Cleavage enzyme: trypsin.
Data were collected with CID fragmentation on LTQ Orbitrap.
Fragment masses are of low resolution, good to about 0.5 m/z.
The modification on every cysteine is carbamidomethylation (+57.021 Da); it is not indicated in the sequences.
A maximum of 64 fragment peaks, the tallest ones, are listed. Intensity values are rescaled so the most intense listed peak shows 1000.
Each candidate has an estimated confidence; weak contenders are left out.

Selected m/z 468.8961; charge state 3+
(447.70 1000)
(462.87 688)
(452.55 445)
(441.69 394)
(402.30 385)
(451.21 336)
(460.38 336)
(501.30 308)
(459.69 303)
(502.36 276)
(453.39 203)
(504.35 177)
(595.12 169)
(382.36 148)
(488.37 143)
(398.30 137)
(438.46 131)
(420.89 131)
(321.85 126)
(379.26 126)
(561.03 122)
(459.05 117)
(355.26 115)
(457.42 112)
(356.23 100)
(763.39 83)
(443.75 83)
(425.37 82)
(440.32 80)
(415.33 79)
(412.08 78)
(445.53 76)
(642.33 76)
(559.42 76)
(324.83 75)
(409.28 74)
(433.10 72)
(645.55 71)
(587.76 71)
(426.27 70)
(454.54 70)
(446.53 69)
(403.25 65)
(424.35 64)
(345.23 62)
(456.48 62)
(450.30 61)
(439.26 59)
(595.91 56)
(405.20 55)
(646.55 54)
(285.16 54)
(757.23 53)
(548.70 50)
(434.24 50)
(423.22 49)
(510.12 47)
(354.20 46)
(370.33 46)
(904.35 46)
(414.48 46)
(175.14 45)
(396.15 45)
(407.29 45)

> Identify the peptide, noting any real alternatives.
FHLPM[Oxidation]DM[Oxidation]VNIR
How sure: secure
Alternatives: none close

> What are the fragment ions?
175.14 → y1+
285.16 → b2+
321.85 → b5++
324.83 → y5++
379.26 → b6++
382.36 → y6++
398.30 → b3+
402.30 → y3+
403.25 → y3+ M+1
443.75 → b7-H2O++
452.55 → b7++
462.87 → precursor-H2O+++
501.30 → y4+
504.35 → y8++
559.42 → b9++
561.03 → y9++
642.33 → b5+
757.23 → b6+
763.39 → y6+
904.35 → b7+

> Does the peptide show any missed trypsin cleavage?
Count: 0.

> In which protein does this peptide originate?
Nebulin-related-anchoring protein (NRAP, Q86VF7), residues 628 to 638.

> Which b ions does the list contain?
b2, b3, b5, b6, b7 and b9.

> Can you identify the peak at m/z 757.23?
mz=757.23; ion=b6+; description=the first 6 residues (FHLPMD), charge 1+